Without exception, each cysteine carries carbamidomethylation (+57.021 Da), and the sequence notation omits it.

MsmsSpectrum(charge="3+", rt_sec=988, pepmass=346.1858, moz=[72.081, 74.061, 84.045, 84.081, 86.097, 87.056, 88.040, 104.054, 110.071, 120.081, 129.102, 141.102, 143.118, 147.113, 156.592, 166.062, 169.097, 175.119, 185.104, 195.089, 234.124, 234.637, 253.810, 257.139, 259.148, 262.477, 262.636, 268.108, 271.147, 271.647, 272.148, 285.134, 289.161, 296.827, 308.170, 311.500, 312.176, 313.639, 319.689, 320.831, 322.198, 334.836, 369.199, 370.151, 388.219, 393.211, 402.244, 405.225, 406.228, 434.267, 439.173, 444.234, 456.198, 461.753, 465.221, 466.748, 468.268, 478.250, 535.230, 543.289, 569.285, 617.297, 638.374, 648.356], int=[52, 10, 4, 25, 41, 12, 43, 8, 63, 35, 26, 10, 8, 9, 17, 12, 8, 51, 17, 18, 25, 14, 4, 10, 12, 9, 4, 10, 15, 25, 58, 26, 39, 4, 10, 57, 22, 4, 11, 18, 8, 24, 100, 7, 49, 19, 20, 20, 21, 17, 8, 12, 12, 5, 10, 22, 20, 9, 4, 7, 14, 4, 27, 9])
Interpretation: NFHGLVGHR (firm, 99%)
Mods: none; Molecular formula: C46H69N17O11; Protein: Protein disulfide-isomerase (PSYICH_LOCUS4166, A0A9P0CMB4); Species: Psylliodes chrysocephalus
Labelled peaks:
72.081	imm. V
86.097	imm. L/I
87.056	a1
110.071	imm. H
120.081	imm. F
156.592	y2^2
175.119	y1
185.104	y3^2
195.089	int HG
234.124	a2
234.637	y4^2
257.139	int FH-28
259.148	y7^3
285.134	int FH
308.170	y8^3
312.176	y2
319.689	y6^2
369.199	y3
388.219	y7^2
439.173	b4-17
456.198	b4
461.753	y8^2
468.268	y4
569.285	b5
638.374	y6

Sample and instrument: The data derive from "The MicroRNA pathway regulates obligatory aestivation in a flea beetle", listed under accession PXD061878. Sample organism: Psylliodes chrysocephalus. Sample details: material: whole body, adult females (pool of 4). Digested with trypsin. Note that the data were acquired on Q Exactive with HCD fragmentation.